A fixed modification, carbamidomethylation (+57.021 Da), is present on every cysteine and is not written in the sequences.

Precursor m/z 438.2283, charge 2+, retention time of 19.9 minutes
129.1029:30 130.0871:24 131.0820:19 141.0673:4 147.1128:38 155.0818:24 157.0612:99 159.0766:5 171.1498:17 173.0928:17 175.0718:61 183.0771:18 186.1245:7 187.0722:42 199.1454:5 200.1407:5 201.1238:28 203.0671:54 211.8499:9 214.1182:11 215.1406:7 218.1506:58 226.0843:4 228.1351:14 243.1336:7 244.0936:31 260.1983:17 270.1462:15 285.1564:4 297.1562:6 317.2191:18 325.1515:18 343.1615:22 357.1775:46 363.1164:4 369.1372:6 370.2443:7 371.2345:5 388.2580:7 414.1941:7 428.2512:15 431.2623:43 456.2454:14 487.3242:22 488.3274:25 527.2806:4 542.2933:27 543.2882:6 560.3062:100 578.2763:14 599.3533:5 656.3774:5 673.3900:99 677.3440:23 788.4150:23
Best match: SDIENVAK [near certain, 99%]
Error: +2.8 ppm | Matched intensity: 63% | Bonds covered: 7 of 7 | Protein match: Aconitate hydratase (acnA, Q57FS8) | Order taken from the database: none
Labelled peaks: 129.10 y1-H2O; 130.09 y1-NH3; 147.11 y1; 175.07 a2; 186.12 int NV-CO; 200.14 y2-H2O; 201.12 y2-NH3; 203.07 b2; 214.12 int NV; 215.14 int IE-CO; 218.15 y2; 226.08 int EN-H2O; 243.13 int IE; 244.09 int EN; 285.16 int NVA; 317.22 y3; 325.15 int ENV-H2O; 343.16 int ENV; 357.18 int IEN; 431.26 y4; 456.25 int IENV; 542.29 y5-H2O; 560.31 y5; 673.39 y6; 788.42 y7

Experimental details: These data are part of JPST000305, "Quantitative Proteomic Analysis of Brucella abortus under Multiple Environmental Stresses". Sample source (organism): Brucella abortus. Recorded for this sample: strain: 104-M; material: cells. Protein digestion was performed with trypsin. The data come from Q Exactive.